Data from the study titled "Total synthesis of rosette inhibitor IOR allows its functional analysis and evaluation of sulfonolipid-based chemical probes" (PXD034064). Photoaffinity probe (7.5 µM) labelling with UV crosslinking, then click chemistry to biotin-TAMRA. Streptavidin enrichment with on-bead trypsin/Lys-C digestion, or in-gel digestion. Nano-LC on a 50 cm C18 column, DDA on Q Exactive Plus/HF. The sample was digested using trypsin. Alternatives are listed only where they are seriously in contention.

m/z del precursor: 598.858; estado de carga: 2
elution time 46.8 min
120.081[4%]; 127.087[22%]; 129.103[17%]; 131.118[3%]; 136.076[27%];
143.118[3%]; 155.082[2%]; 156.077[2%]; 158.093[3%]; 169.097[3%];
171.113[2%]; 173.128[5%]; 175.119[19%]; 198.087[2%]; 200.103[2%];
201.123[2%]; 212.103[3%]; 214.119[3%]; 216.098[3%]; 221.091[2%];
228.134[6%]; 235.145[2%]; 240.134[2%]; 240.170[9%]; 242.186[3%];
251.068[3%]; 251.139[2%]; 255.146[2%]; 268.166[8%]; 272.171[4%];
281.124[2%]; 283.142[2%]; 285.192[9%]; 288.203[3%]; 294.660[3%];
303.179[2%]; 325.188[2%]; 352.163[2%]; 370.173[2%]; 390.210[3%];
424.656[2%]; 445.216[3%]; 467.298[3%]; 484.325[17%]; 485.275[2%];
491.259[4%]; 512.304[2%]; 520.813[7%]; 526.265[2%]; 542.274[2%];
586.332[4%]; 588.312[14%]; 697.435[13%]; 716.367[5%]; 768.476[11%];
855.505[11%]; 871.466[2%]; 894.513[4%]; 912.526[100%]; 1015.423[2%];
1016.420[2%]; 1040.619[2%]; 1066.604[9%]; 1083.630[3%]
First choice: IK(carb)GSAVNPVLR
Confidence: 70%
Other contenders: (carb)-IKGSAVNPVLR, probability 15%
The peaks do not settle the modification site.
Neutral mass: 1195.701 Da
Peak identities (first sequence): {"y9": 912.53, "y1": 175.12, "y4": 484.33, "y6": 697.44, "y8": 855.51, "y7": 768.48, "b2": 285.19, "y10-NH3": 1066.60, "b2-NH3": 268.17, "y9-H2O": 894.51, "y4-NH3": 467.30, "NP internal": 212.10, "GSA internal": 216.10, "AV-CO internal": 143.12, "y2": 288.20, "y10": 1083.63, "y1-NH3": 158.09, "VN internal": 214.12, "b3-NH3": 325.19, "GSA-H2O internal": 198.09, "AV internal": 171.11}